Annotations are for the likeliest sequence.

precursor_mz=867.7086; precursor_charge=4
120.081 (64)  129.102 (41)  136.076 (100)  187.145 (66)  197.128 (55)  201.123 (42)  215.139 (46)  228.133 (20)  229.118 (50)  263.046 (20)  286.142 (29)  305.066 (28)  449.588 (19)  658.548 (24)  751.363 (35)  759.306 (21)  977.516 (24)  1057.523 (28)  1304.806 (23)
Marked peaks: 977.52 -> y18^2+, 229.12 -> b2, 286.14 -> b3, 129.10 -> y1-H2O, 201.12 -> a2, 136.08 -> imm(Y)
Best match: IDGVSADDIGIITIMDNASYVEILNGKGPHVLK
Confidence: tentative

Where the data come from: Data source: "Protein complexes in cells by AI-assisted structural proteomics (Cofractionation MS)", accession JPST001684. Sample species: Bacillus subtilis subsp. subtilis str. 168. Sample details: strain: 168. The peptides result from digestion with trypsin. Measured on Q Exactive.